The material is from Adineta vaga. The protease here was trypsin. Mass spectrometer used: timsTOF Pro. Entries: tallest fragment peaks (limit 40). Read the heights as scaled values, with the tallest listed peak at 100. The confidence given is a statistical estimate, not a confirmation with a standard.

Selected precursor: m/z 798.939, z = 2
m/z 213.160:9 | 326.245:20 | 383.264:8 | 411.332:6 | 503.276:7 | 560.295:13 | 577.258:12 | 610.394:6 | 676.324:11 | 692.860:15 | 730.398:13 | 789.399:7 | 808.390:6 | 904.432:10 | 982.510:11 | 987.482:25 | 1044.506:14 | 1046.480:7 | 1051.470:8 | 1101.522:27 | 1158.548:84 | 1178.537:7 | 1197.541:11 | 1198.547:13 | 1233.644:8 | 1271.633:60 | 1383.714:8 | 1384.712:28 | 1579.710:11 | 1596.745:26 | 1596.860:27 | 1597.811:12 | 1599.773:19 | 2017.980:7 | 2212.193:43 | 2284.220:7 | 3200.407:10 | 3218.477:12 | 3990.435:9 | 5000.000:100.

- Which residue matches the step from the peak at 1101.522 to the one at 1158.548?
  The two peaks differ by 57.026; this matches glycine (G), residue mass 57.021.

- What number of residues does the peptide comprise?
  It has 16 residues.

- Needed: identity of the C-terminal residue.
  That is arginine (R).

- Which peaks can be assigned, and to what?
  503.276 → y4
560.295 → y5 +G
730.398 → y7 +GL
987.482 → y9 +PC[Carbamidomethyl]
1044.506 → y10 +G
1101.522 → y11 +G
1158.548 → y12 +G
1271.633 → y13 +I
1384.712 → y14 +I
692.860 → y14^2+
213.160 → b2 +IV
326.245 → b3 +I
610.394 → b7
1596.860 → prec
383.264 → internal-VIIG

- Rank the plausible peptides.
  1) IVIIGGGPC[Carbamidomethyl]GLGAAWR 99%